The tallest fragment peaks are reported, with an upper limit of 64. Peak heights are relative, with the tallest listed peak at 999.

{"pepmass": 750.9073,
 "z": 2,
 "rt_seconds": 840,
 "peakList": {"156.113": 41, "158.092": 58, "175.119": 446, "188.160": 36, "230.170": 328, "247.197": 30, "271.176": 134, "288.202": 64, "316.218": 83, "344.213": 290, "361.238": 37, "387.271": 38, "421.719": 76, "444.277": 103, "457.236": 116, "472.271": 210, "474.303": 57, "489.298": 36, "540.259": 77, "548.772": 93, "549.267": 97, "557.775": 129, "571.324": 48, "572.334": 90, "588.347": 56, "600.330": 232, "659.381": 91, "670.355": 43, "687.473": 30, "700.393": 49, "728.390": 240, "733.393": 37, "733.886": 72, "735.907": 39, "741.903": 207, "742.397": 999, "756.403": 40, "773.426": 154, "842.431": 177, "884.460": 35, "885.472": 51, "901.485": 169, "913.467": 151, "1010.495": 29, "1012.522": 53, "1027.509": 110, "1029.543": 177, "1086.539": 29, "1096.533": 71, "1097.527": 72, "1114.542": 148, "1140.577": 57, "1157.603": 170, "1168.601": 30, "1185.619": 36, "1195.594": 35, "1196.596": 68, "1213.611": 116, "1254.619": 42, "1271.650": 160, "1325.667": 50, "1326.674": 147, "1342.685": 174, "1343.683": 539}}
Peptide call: [TMT6plex]-NQQQNANSVLR
Match probability: 0.99
PTMs: a TMT 6/10/11-plex tag on the N-terminus | Chemical formula: C58[13C]4H106N21[15N]O21 | Theoretical neutral mass: 1499.8007 Da | Precursor error: -0.5 ppm | Backbone bonds with an ion: 10 of 10
Annotated peaks:
| m/z | ion |
|---|---|
| 175.119 | y_1 |
| 288.202 | y_2 |
| 387.271 | y_3 |
| 474.303 | y_4 |
| 588.347 | y_5 |
| 659.381 | y_6 |
| 773.426 | y_7 |
| 901.485 | y_8 |
| 1029.543 | y_9 |
| 1157.603 | y_10 |
| 344.213 | b_1 |
| 472.271 | b_2 |
| 600.330 | b_3 |
| 728.390 | b_4 |
| 842.431 | b_5 |
| 913.467 | b_6 |
| 1027.509 | b_7 |
| 1114.542 | b_8 |
| 1213.611 | b_9 |
| 158.092 | y_1-NH3 |
| 271.176 | y_2-NH3 |
| 571.324 | y_5-NH3 |
| 756.403 | y_7-NH3 |
| 884.460 | y_8-NH3 |
| 1012.522 | y_9-NH3 |
| 1140.577 | y_10-NH3 |
| 1096.533 | b_8-H2O |
| 1195.594 | b_9-H2O |
| 316.218 | a_1 |
| 444.277 | a_2 |
| 572.334 | a_3 |
| 700.393 | a_4 |
| 885.472 | a_6 |
| 1185.619 | a_9 |
| 741.903 | precursor-H2O++ |
| 742.397 | precursor-NH3++ |
| 230.170 | cleaved tag |
| 1097.527 | b_8-H2O M+1 |

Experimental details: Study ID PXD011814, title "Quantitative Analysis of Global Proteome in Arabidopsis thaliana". The sample originates from Arabidopsis thaliana. Experimental condition: material: seedling. Protease: trypsin. The instrument was Q Exactive, and the fragmentation method was HCD.